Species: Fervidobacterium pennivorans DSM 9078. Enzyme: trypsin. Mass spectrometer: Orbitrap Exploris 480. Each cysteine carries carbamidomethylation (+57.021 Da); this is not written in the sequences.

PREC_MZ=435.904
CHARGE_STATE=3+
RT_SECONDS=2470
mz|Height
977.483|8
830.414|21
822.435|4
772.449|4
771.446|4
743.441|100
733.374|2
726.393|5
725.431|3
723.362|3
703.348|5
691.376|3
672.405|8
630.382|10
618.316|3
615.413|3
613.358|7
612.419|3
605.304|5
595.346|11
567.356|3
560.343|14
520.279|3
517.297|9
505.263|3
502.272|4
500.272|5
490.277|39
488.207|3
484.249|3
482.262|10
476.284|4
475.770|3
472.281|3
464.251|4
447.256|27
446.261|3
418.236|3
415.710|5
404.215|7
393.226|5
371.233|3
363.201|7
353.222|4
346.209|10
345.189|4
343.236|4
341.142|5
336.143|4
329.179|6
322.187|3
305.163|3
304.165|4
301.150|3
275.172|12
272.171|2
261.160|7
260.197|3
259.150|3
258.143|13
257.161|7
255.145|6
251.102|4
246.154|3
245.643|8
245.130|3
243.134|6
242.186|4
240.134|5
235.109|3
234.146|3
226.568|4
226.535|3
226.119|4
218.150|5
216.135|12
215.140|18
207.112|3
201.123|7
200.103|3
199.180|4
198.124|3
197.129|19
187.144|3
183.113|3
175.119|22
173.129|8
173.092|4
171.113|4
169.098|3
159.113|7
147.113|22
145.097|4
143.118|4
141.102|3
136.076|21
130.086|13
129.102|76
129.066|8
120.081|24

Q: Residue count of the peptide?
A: 11 residues.

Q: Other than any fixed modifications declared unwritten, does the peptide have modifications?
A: No modification to report.

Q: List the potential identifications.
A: LSKFPQDPAFR, 0.99

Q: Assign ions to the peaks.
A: 120.081 = immonium F, 173.129 = a2, 175.119 = y1, 183.113 = b2-H2O, 201.123 = b2, 245.643 = y4^2, 305.163 = y2-NH3, 322.187 = y2, 363.201 = SKF internal, 393.226 = y3, 415.710 = y7^2, 476.284 = b4, 484.249 = b9-NH3^2, 490.277 = y4, 605.304 = y5, 830.414 = y7, 977.483 = y8
Probably co-isolated: ELKEIMITAQK (3+, m/z 435.25): 147.113 = y1, 243.134 = b2, 275.172 = y2, 346.209 = y3, 447.256 = y4, 500.272 = b4, 560.343 = y5, 613.358 = b5, 691.376 = y6